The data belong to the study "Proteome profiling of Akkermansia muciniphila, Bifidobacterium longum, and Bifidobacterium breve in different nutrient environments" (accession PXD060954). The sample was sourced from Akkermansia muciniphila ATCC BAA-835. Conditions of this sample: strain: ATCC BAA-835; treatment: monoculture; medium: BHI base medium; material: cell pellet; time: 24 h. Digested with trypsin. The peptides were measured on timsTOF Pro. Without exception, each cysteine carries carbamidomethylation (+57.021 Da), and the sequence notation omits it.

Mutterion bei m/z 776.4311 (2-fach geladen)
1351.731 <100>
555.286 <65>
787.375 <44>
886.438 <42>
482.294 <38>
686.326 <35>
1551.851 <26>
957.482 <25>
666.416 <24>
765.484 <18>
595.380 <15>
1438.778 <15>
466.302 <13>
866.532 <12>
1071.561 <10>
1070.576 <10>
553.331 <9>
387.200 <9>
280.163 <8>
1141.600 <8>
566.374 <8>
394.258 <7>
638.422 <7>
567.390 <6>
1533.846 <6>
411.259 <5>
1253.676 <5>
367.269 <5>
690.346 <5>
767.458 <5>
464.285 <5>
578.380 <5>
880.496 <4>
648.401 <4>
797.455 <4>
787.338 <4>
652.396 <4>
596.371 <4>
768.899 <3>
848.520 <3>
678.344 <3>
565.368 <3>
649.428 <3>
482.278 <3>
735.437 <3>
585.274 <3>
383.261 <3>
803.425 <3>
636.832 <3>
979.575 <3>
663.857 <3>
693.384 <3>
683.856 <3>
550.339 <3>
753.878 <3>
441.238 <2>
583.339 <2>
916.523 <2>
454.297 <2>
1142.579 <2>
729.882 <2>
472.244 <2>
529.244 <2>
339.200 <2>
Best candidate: LSPLALAVTMPAPDR 0.99
Precursor error: -0.9 ppm
Intensity explained: 76%
Cleavages seen: 10 of 14
Residues the ladder does not order: P3-L4, P11-A12, P13-R15
Peaks accounted for:
1351.731 <100> "y13"
555.286 <65> "y5"
787.375 <44> "y7"
886.438 <42> "y8"
482.294 <38> "b5"
686.326 <35> "y6"
1551.851 <26> "precursor"
957.482 <25> "y9"
666.416 <24> "b7"
765.484 <18> "b8"
595.380 <15> "b6"
1438.778 <15> "y14"
466.302 <13> "internal PLALA"
866.532 <12> "b9"
1071.561 <10> "none"
1070.576 <10> "none"
553.331 <9> "none"
387.200 <9> "y3"
280.163 <8> "b3-H2O"
1141.600 <8> "y11"
566.374 <8> "none"
394.258 <7> "none"
638.422 <7> "a7"
567.390 <6> "none"
1533.846 <6> "none"
411.259 <5> "b4"
1253.676 <5> "none"
367.269 <5> "none"
690.346 <5> "none"
767.458 <5> "none"
464.285 <5> "b5-H2O"
578.380 <5> "none"
880.496 <4> "none"
648.401 <4> "b7-H2O"
797.455 <4> "none"
787.338 <4> "none"
652.396 <4> "none"
596.371 <4> "none"
768.899 <3> "none"
848.520 <3> "b9-H2O"
678.344 <3> "none"
565.368 <3> "internal PLALAV"
649.428 <3> "none"
482.278 <3> "none"
735.437 <3> "none"
585.274 <3> "none"
383.261 <3> "a4"
803.425 <3> "none"
636.832 <3> "none"
979.575 <3> "none"
663.857 <3> "none"
693.384 <3> "none"
683.856 <3> "none"
550.339 <3> "none"
753.878 <3> "none"
441.238 <2> "none"
583.339 <2> "none"
916.523 <2> "none"
454.297 <2> "none"
1142.579 <2> "none"
729.882 <2> "none"
472.244 <2> "none"
529.244 <2> "none"
339.200 <2> "none"